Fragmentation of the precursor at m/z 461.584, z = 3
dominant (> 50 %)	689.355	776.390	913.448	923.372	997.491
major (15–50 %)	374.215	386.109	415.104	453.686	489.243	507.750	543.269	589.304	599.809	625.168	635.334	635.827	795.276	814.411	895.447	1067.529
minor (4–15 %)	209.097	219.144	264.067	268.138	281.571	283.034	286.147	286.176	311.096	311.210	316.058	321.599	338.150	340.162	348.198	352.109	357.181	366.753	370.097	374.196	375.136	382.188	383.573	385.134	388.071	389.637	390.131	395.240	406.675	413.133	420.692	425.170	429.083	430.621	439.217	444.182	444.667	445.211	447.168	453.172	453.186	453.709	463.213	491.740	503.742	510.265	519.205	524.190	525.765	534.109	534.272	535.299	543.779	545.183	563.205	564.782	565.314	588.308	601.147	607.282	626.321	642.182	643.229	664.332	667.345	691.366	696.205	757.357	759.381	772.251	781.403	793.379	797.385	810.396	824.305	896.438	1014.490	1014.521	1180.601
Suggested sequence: IALATHSTVDAQR
Certainty: 99%
Other candidates: -
Monoisotopic mass: 1381.7314 Da; Bonds covered: 10 of 12; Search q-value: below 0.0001; Protein's organism: Caulobacter vibrioides; Residues the ladder does not order: A11-R13
Fragment annotation: 286.147 y2-NH3, 286.176 internal LAT, 374.215 y3, 489.243 y4, 507.750 y9++, 534.272 y10-H2O++, 543.269 y10++, 588.308 y5, 599.809 y11++, 626.321 y12-H2O++, 635.334 y12++, 689.355 y6, 776.390 y7, 895.447 y8-H2O, 913.448 y8, 1014.490 y9, 1067.529 y10-H2O, 1180.601 y11-H2O

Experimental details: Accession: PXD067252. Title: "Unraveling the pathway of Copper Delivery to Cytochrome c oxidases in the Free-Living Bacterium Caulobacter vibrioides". Organism(s): Caulobacter vibrioides NA1000. Enzyme used for proteolysis: trypsin. The peptides were measured on timsTOF Pro.